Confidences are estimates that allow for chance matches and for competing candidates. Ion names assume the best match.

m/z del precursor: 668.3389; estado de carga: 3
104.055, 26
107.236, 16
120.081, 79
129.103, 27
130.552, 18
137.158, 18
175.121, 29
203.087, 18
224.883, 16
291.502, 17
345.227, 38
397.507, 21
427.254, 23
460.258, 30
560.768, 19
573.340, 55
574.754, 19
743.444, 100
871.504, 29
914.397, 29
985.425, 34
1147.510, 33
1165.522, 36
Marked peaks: 104.055 imm(M), 120.081 imm(F), 175.121 y1, 345.227 y3, 427.254 y8-H2O(2+), 460.258 y4, 573.340 y5, 743.444 y7, 871.504 y8, 914.397 b8, 985.425 b9
Shortlist: {"MMTLHDNAAFQGLLDAVR": "very likely"}
Intensity explained: 65% | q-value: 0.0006 | Protein match: UDP-N-acetylmuramoyl-L-alanyl-D-glutamate--2,6-diaminopimelate ligase (murE, A0A4P6HRW2) | Protein positions: 1-18 | Stretches of unproven order: M1-A8, G12-L13, A16-V17

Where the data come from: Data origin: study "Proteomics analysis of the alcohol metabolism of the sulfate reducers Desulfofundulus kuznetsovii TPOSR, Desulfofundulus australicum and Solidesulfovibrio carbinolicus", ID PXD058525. Conditions of this sample: material: cells; genotype: wild type; treatment: electron donor: ethanol; dose: 20 mM; medium: sulfate basal medium with cobalt and vitamin B12; time: mid-exponential phase. The enzyme used for digestion was trypsin. Run on Orbitrap Exploris 480, fragmented with HCD.